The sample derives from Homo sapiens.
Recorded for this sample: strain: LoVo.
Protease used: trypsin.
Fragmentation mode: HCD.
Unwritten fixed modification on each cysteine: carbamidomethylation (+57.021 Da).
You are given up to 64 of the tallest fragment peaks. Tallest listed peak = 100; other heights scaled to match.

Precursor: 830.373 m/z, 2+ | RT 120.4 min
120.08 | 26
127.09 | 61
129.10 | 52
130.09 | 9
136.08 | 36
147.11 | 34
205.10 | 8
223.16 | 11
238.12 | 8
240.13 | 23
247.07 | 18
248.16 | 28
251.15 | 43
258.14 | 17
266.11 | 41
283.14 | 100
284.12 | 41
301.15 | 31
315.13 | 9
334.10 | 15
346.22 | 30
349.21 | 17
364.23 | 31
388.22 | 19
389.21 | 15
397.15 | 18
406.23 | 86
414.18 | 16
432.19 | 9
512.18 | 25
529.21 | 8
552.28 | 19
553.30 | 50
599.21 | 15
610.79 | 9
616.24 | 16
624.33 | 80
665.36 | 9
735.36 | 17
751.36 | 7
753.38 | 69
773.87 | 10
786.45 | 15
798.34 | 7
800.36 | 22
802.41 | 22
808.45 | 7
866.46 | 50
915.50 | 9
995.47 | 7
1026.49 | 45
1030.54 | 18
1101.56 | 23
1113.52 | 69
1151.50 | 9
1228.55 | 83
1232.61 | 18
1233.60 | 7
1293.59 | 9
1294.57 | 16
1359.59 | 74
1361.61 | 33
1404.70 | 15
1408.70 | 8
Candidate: [Carbamyl]-EKMDSCIEAFGTTK [0.99]
PTMs: carbamylation on the N-terminus | Molecular formula: C68H110N18O26S2 | Calculated mass: 1658.7280 Da | Matched intensity: 61% | Bonds covered: 12 of 13 | Source protein: DNA-directed RNA polymerase I subunit RPA49 (POLR1E, Q9GZS1) | Neutral mass: 1658.731 Da
Peak labels:
| m/z | ion |
|---|---|
| 283.14 | b2-H2O |
| 406.23 | y4 |
| 1228.55 | y11 |
| 624.33 | y6 |
| 1359.59 | y12 |
| 1113.52 | y10 |
| 753.38 | y7 |
| 129.10 | y1-H2O |
| 866.46 | y8 |
| 553.30 | y5 |
| 1026.49 | y9 |
| 284.12 | b2-NH3 |
| 147.11 | y1 |
| 301.15 | b2 |
| 248.16 | y2 |
| 120.08 | immonium F |
| 388.22 | y4-H2O |
| 247.07 | MD internal |
| 349.21 | y3 |
| 735.36 | y7-H2O |
| 616.24 | b5-H2O |
| 414.18 | b3-H2O |
| 334.10 | MDS internal |
| 432.19 | b3 |
| 130.09 | y1-NH3 |
| 529.21 | b4-H2O |
| 205.10 | FG internal |
Likely also present: LGEQMADLHLYNQK [z=2] - y3 389.21, y4 552.28, y5 665.36, y7 915.50, y9 1101.56, y10 1232.61